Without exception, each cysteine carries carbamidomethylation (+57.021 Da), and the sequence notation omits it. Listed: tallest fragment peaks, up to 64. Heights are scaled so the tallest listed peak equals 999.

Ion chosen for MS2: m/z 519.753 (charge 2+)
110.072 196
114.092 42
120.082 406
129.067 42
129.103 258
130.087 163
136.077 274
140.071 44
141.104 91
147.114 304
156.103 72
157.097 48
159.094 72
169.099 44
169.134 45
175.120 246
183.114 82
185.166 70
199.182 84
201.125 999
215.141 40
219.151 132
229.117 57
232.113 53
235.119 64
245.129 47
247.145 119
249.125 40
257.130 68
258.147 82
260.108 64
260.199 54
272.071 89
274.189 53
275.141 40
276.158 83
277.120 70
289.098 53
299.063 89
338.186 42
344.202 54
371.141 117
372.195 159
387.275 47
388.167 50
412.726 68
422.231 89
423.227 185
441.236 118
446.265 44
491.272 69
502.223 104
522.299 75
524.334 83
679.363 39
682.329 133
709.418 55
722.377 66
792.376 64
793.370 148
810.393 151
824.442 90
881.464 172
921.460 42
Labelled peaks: 147.114 [y1] | 276.158 [y2] | 423.227 [y3] | 522.299 [y4] | 682.329 [y5] | 810.393 [y6] | 229.117 [b2] | 129.103 [y1-H2O] | 130.087 [y1-NH3] | 258.147 [y2-H2O] | 792.376 [y6-H2O] | 793.370 [y6-NH3] | 201.125 [a2] | 388.167 [int(QCV)] | 120.082 [immonium F]
Proposed peptide: DIQCVFEK (high)
Modified residues: only the fixed ones; Formula: C45H71N11O15S; Calculated mass: 1037.4852 Da; Share of listed intensity explained: 44%; Bond coverage: 6 of 7; Source protein: Uncharacterized protein (A0A8R2ALN4); Location: 52-59; Protein's organism: Bombyx mori; Order taken from the database: D1-I2

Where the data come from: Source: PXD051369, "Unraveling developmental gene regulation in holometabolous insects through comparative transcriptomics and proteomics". The sample was obtained from Bombyx mori. Sample details: material: whole animal; time: egg, freshly laid (white); stage: egg. The sample was digested using trypsin. Mass spectrometer: Orbitrap Exploris 480. Fragmentation method: HCD.